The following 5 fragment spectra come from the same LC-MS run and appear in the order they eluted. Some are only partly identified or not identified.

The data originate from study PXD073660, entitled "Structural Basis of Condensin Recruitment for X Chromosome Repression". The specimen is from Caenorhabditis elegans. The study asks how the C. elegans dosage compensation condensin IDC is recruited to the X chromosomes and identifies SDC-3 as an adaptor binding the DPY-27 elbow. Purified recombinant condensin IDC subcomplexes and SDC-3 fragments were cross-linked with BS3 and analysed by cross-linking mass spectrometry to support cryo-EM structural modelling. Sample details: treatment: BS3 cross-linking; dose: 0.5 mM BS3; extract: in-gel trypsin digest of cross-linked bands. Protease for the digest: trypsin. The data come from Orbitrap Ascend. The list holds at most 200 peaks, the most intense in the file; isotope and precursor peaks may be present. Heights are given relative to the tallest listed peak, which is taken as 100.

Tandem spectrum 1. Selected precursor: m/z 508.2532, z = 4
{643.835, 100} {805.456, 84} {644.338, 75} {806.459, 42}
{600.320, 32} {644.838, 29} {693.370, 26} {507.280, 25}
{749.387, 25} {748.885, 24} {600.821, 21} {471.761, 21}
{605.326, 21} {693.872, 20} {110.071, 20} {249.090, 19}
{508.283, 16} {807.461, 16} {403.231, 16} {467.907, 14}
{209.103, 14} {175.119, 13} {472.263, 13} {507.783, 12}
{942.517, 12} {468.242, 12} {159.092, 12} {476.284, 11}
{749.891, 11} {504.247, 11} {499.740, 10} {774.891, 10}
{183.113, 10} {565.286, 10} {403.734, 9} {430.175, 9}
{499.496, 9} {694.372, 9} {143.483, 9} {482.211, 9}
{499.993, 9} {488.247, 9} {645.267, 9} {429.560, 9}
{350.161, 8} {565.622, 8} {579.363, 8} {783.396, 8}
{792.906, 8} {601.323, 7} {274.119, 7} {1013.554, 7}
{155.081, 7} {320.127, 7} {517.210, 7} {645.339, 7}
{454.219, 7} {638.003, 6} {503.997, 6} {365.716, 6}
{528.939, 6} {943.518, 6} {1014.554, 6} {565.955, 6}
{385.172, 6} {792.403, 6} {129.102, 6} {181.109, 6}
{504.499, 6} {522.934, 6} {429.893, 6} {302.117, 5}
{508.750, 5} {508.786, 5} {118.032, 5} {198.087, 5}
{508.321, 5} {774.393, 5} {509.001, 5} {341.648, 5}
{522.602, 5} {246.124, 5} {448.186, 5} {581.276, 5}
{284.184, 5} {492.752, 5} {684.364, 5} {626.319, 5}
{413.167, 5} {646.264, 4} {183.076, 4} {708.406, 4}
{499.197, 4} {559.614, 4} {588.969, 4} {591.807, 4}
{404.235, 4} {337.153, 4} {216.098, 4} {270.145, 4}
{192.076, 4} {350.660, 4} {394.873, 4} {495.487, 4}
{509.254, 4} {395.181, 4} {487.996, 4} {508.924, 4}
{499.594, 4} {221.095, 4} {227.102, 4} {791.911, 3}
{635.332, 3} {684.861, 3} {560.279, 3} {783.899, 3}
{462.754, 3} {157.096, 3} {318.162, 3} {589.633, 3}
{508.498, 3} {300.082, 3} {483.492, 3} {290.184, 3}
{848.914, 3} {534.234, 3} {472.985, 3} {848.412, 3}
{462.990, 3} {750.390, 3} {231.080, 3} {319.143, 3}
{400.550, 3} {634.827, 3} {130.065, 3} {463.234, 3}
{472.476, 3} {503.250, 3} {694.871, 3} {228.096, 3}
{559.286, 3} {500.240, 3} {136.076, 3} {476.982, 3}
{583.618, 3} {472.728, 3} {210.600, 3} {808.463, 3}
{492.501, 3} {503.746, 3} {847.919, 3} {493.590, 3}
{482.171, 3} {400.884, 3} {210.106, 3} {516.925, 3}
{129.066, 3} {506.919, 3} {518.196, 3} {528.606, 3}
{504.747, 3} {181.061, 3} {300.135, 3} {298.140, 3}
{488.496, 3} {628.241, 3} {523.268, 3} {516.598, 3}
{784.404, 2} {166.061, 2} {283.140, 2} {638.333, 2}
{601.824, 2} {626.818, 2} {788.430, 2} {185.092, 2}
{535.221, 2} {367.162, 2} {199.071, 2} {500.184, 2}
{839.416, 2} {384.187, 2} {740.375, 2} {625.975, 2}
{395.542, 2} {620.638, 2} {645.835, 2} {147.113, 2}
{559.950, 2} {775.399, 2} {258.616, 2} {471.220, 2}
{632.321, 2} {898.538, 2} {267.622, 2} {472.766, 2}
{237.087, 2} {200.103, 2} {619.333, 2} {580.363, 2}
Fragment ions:
y1 +R 175.119
y4 +YIK 579.363
y4^2 290.184
y5 +E 708.406
y6 +P 805.456
y6^2 403.231
y7 +H 942.517
y7^2 471.761
y8 +A 1013.554
y9^2 +W 600.320
y9^3 400.550
y10^2 +S 643.835
y10^3 429.560
y11^2 +V 693.370
y13^2 +S[Dehydrated]Q 791.911
b2 +M[Oxidation]T 249.090
b3 +A 320.127
b4 +Q 448.186
b5 +S[Dehydrated] 517.210
b6 +Q 645.267
y6-NH3 788.430
y7-H2O^2 462.754
y9-NH3^2 591.807
y10-H2O^2 634.827
y11-H2O^2 684.364
y12-NH3^2 748.885
y13-NH3^2 783.396
b2-CH4SO 185.092
b2-H2O 231.080
b3-H2O 302.117
b4-CH4SO 384.187
b4-H2O 430.175
b5-H2O 499.197
b5-NH3 500.184
b6-NH3 628.241
a2 221.095
precursor-NH3^4 503.997
internal AH-CO 181.109
internal QS[Dehydrated] 198.087
internal AQ 200.103
internal AH 209.103
internal PE 227.102
internal SW-CO 246.124
internal SW 274.119
internal WAH 395.181
internal SWAH 482.211
internal PEYI 503.250
H immonium 110.071
Y immonium 136.076
W immonium 159.092
internal AH 13C 210.106
y9^3 13C 400.884
y6^2 13C 403.734
y6^2 13C2 404.235
y10^3 13C 429.893
y7^2 13C 472.263
y7^2 13C2 472.766
precursor-NH3^4 13C 504.247
precursor-NH3^4 13C2 504.499
precursor-NH3^4 13C3 504.747
y4 13C 580.363
y9^2 13C 600.821
y9^2 13C2 601.323
y9^2 13C3 601.824
y10-H2O^2 13C 635.332
y10^2 13C 644.338
y10^2 13C2 644.838
y10^2 13C3 645.339
y11-H2O^2 13C 684.861
y11^2 13C 693.872
y11^2 13C2 694.372
y11^2 13C3 694.871
y12-NH3^2 13C 749.387
y12-NH3^2 13C2 749.891
y12-NH3^2 13C3 750.390
y13-NH3^2 13C 783.899
y13-NH3^2 13C2 784.404
y6 13C 806.459
y6 13C2 807.461
y6 13C3 808.463
y7 13C 943.518
y8 13C 1014.554
Best candidate: M[Oxidation]TAQS[Dehydrated]QVSWAHPEYIKR
Confidence: probable, 90%
Molecular formula: C90H136N26O26S
Calculated mass: 2028.9840 Da
Error: -0.1 ppm
Explained intensity: 62%
Bond coverage: 13 of 16
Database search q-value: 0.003
From protein: Zinc finger protein sdc-3 (sdc-3, P34706)
Residues: 1964-1980
Observed mass: 2028.984 Da
Residues whose order the peaks leave open: M1-T2, Y14-K16

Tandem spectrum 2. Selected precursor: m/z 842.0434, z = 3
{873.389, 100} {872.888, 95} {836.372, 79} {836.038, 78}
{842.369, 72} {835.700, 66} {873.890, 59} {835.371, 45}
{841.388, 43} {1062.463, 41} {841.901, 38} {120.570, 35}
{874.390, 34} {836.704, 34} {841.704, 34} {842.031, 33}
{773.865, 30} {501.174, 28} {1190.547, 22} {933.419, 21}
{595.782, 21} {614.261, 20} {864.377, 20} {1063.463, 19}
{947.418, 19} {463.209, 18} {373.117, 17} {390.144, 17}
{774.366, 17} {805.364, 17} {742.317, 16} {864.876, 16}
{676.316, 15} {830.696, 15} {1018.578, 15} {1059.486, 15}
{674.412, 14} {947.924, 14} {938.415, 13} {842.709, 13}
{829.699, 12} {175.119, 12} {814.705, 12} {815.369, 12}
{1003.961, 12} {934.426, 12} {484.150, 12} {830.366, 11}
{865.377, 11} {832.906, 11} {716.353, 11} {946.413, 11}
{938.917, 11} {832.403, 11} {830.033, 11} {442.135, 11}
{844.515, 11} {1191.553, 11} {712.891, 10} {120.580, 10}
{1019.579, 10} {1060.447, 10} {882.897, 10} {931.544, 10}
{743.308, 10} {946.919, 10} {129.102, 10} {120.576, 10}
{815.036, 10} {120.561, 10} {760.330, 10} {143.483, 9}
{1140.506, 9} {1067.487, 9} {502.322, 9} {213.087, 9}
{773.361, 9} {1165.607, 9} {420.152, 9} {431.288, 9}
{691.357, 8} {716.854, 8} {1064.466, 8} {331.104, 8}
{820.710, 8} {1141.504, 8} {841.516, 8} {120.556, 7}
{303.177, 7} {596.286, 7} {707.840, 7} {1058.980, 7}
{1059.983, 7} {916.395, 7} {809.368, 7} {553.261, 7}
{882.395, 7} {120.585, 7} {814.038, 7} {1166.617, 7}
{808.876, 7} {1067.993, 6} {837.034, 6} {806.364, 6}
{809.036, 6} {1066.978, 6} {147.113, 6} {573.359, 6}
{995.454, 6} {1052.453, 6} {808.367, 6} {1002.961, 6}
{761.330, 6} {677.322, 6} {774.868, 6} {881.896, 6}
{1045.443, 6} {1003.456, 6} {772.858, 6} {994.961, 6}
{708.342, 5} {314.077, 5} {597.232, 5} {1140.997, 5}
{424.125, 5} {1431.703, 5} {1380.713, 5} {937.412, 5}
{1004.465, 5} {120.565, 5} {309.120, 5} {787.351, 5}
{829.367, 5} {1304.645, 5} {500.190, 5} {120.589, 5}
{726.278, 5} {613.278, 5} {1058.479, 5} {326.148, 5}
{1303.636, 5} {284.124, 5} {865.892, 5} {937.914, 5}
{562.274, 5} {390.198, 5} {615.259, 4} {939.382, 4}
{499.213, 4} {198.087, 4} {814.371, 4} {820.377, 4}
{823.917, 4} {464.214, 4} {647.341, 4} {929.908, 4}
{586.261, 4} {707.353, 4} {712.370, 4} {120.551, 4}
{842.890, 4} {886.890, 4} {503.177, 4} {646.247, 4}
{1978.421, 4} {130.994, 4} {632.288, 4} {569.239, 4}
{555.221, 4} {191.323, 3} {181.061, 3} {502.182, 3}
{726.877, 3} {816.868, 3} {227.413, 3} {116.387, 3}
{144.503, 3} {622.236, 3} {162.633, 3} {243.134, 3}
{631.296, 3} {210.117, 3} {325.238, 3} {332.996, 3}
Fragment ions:
y1 +R 175.119
y2 +Q 303.177
y3 +C[Carbamidomethyl] 463.209
y4 +V 562.274
y5 +N 676.316
y6 +E 805.364
y7 +Q 933.419
y8 +E 1062.463
y9 +K 1190.547
y9^2 595.782
y10 +L 1303.636
y11 +Q 1431.703
y11^2 716.353
y12^2 +D 773.865
y13^2 +W[Dioxidation] 882.897
y14^2 +E 947.418
y15^2 +L 1003.961
b3 +QNM[Oxidation] 390.144
b5 +QL 631.296
b6 +E 760.330
y6-H2O 787.351
y7-NH3 916.395
y8-NH3 1045.443
y11-H2O^2 707.353
y11-NH3^2 707.840
y14-H2O^2 938.415
y15-H2O^2 994.961
y16-H2O^2 1058.980
y16-NH3^2 1059.486
b3-CH4SO 326.148
b3-NH3 373.117
b4-H2O 500.190
b4-NH3 501.174
b5-H2O 613.278
b5-NH3 614.261
b6-H2O 742.317
b6-NH3 743.308
precursor-CH4SO^3 820.710
internal LE 243.134
y3 13C 464.214
b4-NH3 13C 502.182
y9^2 13C 596.286
b5-NH3 13C 615.259
y5 13C 677.322
y11-NH3^2 13C 708.342
y11^2 13C 716.854
b6 13C 761.330
y12^2 13C 774.366
y12^2 13C2 774.868
y6 13C 806.364
y7 13C 934.426
y14-H2O^2 13C 938.917
y14^2 13C 947.924
y15-H2O^2 13C 995.454
y15^2 13C 1004.465
y16-NH3^2 13C 1059.983
y8 13C 1063.463
y8 13C2 1064.466
y9 13C 1191.553
y10 13C 1304.645
Best candidate: QNM[Oxidation]QLEW[Dioxidation]DQLKEQENVC[Carbamidomethyl]QR
Confidence: probable, 90%
Molecular formula: C102H162N32O39S2
Calculated mass: 2523.1118 Da
Error: -1.4 ppm
Explained intensity: 29%
Bond coverage: 16 of 18
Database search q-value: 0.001
From protein: Chromosome condensation protein dpy-27 (dpy-27, P48996)
Residues: 449-467
Observed mass: 2523.108 Da
Residues whose order the peaks leave open: Q1-M3

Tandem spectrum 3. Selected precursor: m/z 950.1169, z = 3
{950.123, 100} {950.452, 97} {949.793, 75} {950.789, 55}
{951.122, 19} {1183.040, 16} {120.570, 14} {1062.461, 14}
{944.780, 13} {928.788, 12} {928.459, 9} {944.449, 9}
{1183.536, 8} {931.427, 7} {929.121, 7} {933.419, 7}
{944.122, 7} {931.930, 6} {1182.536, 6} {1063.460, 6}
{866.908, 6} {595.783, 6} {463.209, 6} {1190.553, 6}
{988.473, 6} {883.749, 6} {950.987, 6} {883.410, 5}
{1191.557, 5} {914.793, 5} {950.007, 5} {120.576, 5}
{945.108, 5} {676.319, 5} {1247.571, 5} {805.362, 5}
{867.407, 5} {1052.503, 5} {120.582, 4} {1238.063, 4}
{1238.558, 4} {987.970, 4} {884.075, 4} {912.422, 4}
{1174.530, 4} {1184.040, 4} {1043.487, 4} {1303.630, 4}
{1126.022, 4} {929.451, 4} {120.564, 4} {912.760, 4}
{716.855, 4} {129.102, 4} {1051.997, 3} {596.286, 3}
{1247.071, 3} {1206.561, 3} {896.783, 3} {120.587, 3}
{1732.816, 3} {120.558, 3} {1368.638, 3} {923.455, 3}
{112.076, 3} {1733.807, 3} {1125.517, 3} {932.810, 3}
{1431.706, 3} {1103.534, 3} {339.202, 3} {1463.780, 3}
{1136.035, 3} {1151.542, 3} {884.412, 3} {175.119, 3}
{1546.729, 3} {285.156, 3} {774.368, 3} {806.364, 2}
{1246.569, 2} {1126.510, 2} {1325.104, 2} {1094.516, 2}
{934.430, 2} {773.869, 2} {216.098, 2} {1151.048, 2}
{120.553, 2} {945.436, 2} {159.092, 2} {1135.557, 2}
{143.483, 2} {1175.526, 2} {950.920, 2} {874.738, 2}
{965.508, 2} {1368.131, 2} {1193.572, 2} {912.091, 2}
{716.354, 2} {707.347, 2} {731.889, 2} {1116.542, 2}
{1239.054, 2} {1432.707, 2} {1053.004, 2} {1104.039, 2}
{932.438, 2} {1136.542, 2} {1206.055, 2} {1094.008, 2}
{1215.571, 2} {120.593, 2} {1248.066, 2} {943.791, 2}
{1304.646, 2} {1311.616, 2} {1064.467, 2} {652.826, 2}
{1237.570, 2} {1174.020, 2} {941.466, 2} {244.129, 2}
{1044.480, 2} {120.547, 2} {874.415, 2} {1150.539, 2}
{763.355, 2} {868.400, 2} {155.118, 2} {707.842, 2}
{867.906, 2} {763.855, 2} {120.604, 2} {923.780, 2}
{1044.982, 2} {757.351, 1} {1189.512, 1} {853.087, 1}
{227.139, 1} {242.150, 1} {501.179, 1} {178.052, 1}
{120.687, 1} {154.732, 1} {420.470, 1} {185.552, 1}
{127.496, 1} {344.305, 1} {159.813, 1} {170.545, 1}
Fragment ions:
y1 +R 175.119
y3 +C[Carbamidomethyl]Q 463.209
y5 +NV 676.319
y6 +E 805.362
y7 +Q 933.419
y8 +E 1062.461
y9 +K 1190.553
y9^2 595.783
y11 +QL 1431.706
y11^2 716.354
y12 +D 1546.729
y12^2 773.869
y13 +W 1732.816
y13^2 866.908
y14^2 +E 931.427
y15^2 +L 987.970
y16^2 +Q 1051.997
y17^2 +M[Oxidation] 1125.517
y18^2 +N 1182.536
y19^2 +Q 1246.569
y20^3 +K[Formyl] 883.410
y21^2 +S 1368.131
y21^3 912.422
b7 874.415
b9 +LE 1116.542
b19^2 1193.572
y11-H2O^2 707.347
y16-NH3^2 1043.487
y18-CH4SO^2 1150.539
y18-NH3^2 1174.020
y19-H2O^2 1237.570
y19-NH3^2 1238.063
b3-H2O 339.202
precursor-CH4SO^3 928.788
precursor-H2O^3 944.122
precursor^3 950.123
internal QL 242.150
internal SK[Formyl] 244.129
internal K[Formyl]Q 285.156
W immonium 159.092
y9^2 13C 596.286
y12^2 13C 774.368
y6 13C 806.364
y13^2 13C 867.407
y13^2 13C2 867.906
y13^2 13C3 868.400
y20^3 13C 883.749
y21^3 13C 912.760
precursor-CH4SO^3 13C 929.121
precursor-CH4SO^3 13C2 929.451
y14^2 13C 931.930
y14^2 13C2 932.438
y7 13C 934.430
precursor-H2O^3 13C 944.449
precursor-H2O^3 13C2 944.780
precursor-H2O^3 13C3 945.108
precursor^3 13C 950.452
precursor^3 13C2 950.789
precursor^3 13C3 951.122
y15^2 13C 988.473
y16^2 13C 1052.503
y16^2 13C2 1053.004
y8 13C 1063.460
y8 13C2 1064.467
y17^2 13C 1126.022
y18-CH4SO^2 13C 1151.048
y18-CH4SO^2 13C2 1151.542
y18-NH3^2 13C 1174.530
y18^2 13C 1183.040
y18^2 13C2 1183.536
y18^2 13C3 1184.040
y9 13C 1191.557
y19-NH3^2 13C 1238.558
y19-NH3^2 13C2 1239.054
y19^2 13C 1247.071
y19^2 13C2 1247.571
y19^2 13C3 1248.066
y21^2 13C 1368.638
y11 13C 1432.707
y13 13C 1733.807
Best candidate: ISK[Formyl]QNM[Oxidation]QLEWDQLKEQENVC[Carbamidomethyl]QR
Confidence: favoured, 75%
Could also be: IS[Formyl]KQNM[Oxidation]QLEWDQLKEQENVC[Carbamidomethyl]QR (outside chance, 10%)
Too few site-determining ions to place the modification firmly.
From protein: Chromosome condensation protein dpy-27 (dpy-27, P48996)
Residues: 446-467
Observed mass: 2847.329 Da

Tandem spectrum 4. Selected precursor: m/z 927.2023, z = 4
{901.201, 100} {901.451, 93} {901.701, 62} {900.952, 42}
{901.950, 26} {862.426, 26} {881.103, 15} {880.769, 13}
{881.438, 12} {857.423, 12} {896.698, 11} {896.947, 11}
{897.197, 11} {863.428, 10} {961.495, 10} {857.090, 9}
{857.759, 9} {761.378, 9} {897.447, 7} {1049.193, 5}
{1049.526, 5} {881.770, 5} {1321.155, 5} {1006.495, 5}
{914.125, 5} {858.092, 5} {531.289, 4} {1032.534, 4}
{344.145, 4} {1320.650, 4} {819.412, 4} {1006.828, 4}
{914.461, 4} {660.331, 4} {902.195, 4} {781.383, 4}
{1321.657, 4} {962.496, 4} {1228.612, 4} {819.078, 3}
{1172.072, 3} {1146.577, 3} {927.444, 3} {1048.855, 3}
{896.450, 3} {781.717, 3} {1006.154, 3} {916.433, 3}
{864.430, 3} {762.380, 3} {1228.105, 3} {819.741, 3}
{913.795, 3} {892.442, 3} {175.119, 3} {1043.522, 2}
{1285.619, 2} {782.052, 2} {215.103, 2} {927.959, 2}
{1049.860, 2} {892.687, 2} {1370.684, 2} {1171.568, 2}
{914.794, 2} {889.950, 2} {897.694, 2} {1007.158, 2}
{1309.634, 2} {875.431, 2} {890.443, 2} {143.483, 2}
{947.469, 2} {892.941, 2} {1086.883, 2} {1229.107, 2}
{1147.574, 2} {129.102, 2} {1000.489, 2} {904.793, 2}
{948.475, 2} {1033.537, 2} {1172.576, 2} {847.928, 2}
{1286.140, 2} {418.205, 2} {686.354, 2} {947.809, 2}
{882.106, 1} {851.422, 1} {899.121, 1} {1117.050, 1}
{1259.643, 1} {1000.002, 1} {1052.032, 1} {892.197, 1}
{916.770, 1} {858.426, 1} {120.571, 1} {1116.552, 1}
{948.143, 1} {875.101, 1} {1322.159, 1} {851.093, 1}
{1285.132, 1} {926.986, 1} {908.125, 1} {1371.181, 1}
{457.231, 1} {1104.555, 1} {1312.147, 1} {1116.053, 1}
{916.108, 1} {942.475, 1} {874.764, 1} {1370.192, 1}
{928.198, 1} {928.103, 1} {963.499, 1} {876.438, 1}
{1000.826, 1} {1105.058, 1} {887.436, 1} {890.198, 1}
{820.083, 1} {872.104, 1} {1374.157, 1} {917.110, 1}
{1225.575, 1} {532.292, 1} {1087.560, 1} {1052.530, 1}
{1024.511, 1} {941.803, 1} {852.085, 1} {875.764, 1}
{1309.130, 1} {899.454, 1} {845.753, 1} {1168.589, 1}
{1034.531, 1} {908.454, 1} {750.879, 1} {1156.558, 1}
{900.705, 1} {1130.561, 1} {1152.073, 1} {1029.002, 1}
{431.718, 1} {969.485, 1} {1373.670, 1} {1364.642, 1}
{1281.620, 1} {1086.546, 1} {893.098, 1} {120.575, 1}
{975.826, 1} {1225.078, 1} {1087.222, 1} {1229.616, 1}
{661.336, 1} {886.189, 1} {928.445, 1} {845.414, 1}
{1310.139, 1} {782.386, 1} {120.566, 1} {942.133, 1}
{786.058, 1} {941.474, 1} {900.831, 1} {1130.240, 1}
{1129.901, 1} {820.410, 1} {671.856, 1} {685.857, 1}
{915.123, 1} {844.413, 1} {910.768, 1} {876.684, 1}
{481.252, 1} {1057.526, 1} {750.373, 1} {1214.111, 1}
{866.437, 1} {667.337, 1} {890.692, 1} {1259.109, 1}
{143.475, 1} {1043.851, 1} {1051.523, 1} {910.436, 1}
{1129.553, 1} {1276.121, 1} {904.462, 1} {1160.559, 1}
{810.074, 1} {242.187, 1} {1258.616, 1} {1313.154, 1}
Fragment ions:
y1 +R 175.119
y3 +QD 418.205
y4 +L 531.289
y5 +E 660.331
y6 +T 761.378
y7 +T 862.426
y7^2 431.718
y8 +V 961.495
y8^2 481.252
y9 +A 1032.534
y10 +N 1146.577
y18^2 1051.523
y19^2 +E 1116.053
b2 +VD 215.103
b3 +E 344.145
b4 +L 457.231
y7-H2O 844.413
y10-NH3 1129.553
y12-H2O 1370.684
b24-NH3^2 1364.642
y4 13C 532.292
y5 13C 661.336
y6 13C 762.380
y7-H2O 13C 845.414
y7 13C 863.428
y7 13C2 864.430
y8 13C 962.496
y8 13C2 963.499
y9 13C 1033.537
y9 13C2 1034.531
y18^2 13C 1052.032
y18^2 13C2 1052.530
y19^2 13C 1116.552
y19^2 13C2 1117.050
y10-NH3 13C 1130.561
y10 13C 1147.574
Best candidate: VDELK[Carbamidomethyl]GTLQTMMAENIRDNTELNAVTTELQDR
Confidence: outside chance, 25%
Observed mass: 3704.780 Da

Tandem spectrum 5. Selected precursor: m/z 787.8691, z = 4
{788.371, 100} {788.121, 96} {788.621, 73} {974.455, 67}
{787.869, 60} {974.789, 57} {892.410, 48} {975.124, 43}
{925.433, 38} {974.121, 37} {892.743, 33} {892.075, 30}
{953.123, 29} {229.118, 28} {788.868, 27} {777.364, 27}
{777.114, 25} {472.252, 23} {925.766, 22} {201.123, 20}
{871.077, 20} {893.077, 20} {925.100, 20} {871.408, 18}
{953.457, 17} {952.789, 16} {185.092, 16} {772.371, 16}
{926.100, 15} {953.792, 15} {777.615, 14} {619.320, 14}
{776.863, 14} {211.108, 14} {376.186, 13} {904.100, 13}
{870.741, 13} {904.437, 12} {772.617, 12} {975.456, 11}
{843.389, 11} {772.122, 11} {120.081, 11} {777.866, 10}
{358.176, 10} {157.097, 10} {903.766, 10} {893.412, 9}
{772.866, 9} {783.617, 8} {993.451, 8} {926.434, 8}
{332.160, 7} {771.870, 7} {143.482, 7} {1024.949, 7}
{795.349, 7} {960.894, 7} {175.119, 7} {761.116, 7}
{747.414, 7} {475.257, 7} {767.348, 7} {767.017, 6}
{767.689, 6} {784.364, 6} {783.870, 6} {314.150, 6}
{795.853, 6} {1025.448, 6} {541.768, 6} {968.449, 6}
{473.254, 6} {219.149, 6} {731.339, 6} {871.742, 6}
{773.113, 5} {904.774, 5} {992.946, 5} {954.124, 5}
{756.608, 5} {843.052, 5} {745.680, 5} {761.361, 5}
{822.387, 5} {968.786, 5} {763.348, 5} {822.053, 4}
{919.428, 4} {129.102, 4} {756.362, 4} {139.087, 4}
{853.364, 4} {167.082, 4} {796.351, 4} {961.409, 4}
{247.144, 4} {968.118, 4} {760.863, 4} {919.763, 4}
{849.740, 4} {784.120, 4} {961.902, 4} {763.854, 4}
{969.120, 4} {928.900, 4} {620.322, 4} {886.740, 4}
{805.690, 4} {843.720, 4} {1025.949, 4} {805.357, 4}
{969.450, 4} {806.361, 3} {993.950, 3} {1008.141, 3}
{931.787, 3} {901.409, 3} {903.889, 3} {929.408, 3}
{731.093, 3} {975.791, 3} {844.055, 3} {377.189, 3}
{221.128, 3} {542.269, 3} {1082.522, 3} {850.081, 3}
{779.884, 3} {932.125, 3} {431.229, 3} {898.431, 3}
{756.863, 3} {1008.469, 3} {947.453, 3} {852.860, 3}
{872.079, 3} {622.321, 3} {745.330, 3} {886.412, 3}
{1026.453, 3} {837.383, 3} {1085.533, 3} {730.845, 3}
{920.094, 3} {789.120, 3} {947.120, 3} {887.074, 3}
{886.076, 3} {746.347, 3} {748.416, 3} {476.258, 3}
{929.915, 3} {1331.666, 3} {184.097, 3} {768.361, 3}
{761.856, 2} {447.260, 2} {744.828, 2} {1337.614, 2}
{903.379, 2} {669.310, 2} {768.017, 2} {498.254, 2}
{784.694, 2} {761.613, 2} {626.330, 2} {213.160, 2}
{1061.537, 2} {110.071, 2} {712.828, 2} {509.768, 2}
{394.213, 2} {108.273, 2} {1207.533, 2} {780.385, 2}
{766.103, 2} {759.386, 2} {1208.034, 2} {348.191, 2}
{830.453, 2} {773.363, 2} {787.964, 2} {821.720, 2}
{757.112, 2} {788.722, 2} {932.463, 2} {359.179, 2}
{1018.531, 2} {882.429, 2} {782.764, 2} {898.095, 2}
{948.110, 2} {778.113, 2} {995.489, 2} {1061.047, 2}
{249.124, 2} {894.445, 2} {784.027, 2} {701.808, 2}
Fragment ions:
y1 +R 175.119
y4 +PAE 472.252
y5 +F 619.320
y6 +K 747.414
y7 +M[Oxidation] 894.445
y8 +T 995.489
y8^2 498.254
y9 +S 1082.522
y9^2 541.768
b15^2 882.429
b24^3 925.433
y3-NH3 358.176
y7-CH4SO 830.453
y9-CH4SO 1018.531
y9-CH4SO^2 509.768
b2-H2O 185.092
b3-H2O 332.160
b4-H2O 431.229
precursor-CH4SO^4 771.870
precursor-NH3^4 783.617
precursor^4 787.869
internal TFV 348.191
internal FLD 376.186
internal FVF 394.213
internal VFLD 475.257
H immonium 110.071
F immonium 120.081
y3-NH3 13C 359.179
internal FLD 13C 377.189
y4 13C 473.254
internal VFLD 13C 476.258
y9^2 13C 542.269
y5 13C 620.322
y6 13C 748.416
precursor-CH4SO^4 13C 772.122
precursor-CH4SO^4 13C2 772.371
precursor-CH4SO^4 13C3 772.617
precursor-NH3^4 13C 783.870
precursor-NH3^4 13C2 784.120
precursor-NH3^4 13C3 784.364
precursor^4 13C 788.121
precursor^4 13C2 788.371
precursor^4 13C3 788.621
b24^3 13C 925.766
b24^3 13C2 926.100
b24^3 13C3 926.434
Best candidate: TTFVFLDHLK[Acetyl]DTDTSGMDSTM[Oxidation]KFPAER
Confidence: outside chance, 30%
Observed mass: 3147.447 Da